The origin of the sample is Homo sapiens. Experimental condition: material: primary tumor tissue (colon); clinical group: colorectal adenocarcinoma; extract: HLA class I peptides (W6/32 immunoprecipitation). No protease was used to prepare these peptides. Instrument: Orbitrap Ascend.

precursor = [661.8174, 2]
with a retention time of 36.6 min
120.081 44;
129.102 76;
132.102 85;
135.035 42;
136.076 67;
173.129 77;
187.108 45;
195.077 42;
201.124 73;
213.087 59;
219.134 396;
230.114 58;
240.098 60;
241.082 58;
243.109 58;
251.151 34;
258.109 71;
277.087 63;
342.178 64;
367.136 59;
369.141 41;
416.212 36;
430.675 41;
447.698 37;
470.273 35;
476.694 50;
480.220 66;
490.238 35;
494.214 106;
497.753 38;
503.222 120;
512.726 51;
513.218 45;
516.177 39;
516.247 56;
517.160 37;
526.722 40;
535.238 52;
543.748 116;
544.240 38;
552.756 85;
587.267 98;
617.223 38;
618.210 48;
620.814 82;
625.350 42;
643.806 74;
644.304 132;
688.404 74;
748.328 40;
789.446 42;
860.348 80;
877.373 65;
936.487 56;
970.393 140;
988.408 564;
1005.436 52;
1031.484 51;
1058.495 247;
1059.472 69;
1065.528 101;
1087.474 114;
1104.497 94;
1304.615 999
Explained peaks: 132.102: y1, 187.108: int. VS, 201.124: y2-H2O, 219.134: y2, 230.114: a2, 240.098: b2-H2O, 241.082: b2-NH3, 243.109: int. NQ, 258.109: b2, 277.087: int. EM[Oxidation], 342.178: int. NQV, 369.141: b3-H2O, 430.675: b7-NH3++, 470.273: int. KNQV, 494.214: b8-H2O++, 503.222: b8++, 516.177: b4-H2O, 517.160: b4-NH3, 543.748: b9-H2O++, 544.240: b9-NH3++, 552.756: b9++, 587.267: b10-H2O++, 617.223: b5-H2O, 618.210: b5-NH3, 688.404: y6, 789.446: y7, 860.348: b7-NH3, 877.373: b7, 936.487: y8, 988.408: b8-NH3, 1005.436: b8, 1065.528: y9, 1087.474: b9-NH3, 1104.497: b9
Rank 1: QEEM[Oxidation]TKNQVSL 0.99
PTMs: oxidation on M4; Chemical formula: C53H91N15O22S; Calculated monoisotopic mass: 1321.6184 Da; Error: +1.4 ppm; Bond coverage: 8 of 10; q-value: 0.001; Organism: Homo sapiens